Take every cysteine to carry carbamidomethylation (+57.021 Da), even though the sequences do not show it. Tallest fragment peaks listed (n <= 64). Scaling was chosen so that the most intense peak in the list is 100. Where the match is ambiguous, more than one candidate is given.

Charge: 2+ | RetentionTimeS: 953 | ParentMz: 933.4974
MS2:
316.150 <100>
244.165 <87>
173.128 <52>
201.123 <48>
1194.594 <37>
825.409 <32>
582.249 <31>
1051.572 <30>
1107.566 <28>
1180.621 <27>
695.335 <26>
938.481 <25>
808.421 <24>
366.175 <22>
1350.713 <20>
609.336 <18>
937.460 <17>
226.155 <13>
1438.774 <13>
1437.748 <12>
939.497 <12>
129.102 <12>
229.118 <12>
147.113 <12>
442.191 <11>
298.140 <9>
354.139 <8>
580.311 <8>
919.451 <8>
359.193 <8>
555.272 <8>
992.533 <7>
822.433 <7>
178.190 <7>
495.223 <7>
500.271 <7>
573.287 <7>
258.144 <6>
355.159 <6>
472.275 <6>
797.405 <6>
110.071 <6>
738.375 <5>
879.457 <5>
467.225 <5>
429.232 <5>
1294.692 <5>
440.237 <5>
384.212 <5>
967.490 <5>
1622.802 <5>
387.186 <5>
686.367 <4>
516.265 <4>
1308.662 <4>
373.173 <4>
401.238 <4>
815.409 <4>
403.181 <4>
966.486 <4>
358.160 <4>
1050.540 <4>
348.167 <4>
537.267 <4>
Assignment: SLDLSGLELLSEHLDPK (firm, 99%)
Elemental formula: C82H136N20O29
Explained intensity: 67%
Bonds covered: 15 of 16
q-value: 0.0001
Observed mass: 1864.980 Da
Residues the ladder does not order: S1-L2
Annotation: 110.071 = imm H, 129.102 = y1-H2O, 147.113 = y1, 173.128 = a2, 201.123 = b2, 226.155 = y2-H2O, 229.118 = internal LD, 244.165 = y2, 258.144 = internal LSG, 298.140 = b3-H2O, 316.150 = b3, 354.139 = internal SEH, 359.193 = y3, 366.175 = internal HLD, 373.173 = internal DLSG, 387.186 = internal SGLE, 401.238 = a4, 429.232 = b4, 467.225 = internal LSEH, 472.275 = y4, 516.265 = b5, 555.272 = b6-H2O, 573.287 = b6, 609.336 = y5, 686.367 = b7, 738.375 = y6, 797.405 = b8-H2O, 815.409 = b8, 825.409 = y7, 938.481 = y8, 1051.572 = y9, 1180.621 = y10, 1350.713 = y12, 1437.748 = y13, 1622.802 = b15

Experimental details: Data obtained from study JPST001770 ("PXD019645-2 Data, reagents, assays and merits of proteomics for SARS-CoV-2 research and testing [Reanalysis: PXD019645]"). Proteins were digested with trypsin. Mass spectrometer: Orbitrap Fusion Lumos.